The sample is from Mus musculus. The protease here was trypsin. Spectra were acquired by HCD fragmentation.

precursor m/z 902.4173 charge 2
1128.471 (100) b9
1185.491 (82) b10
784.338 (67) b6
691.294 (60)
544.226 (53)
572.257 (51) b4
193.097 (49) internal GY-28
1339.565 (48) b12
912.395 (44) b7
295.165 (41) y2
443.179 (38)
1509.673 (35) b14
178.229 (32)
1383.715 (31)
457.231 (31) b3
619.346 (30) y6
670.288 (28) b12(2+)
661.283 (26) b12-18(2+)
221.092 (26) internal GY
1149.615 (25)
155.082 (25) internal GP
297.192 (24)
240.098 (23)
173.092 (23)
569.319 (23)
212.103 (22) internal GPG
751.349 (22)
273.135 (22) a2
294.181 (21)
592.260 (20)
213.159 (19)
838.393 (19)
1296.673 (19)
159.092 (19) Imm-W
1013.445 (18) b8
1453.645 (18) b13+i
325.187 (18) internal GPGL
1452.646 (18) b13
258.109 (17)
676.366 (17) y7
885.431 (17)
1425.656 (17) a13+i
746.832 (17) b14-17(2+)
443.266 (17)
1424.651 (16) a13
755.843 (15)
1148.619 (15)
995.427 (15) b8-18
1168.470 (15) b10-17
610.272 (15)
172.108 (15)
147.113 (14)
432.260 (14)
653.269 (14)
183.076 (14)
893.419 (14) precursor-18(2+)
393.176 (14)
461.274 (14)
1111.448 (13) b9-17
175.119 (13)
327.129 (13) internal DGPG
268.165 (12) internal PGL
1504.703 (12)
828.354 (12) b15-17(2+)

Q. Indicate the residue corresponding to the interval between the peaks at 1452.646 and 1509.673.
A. A difference of 57.027 is observed; it matches glycine (G), residue mass 57.021.

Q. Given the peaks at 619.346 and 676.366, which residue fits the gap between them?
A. The distance between the peaks is 57.020, which fits the residue mass of glycine (G), 57.021.

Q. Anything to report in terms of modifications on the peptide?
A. No modifications to list.

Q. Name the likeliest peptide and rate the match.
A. NWRDPDQTDGPGLGYL
Chance of being right: 0.99
Other possibilities: n/a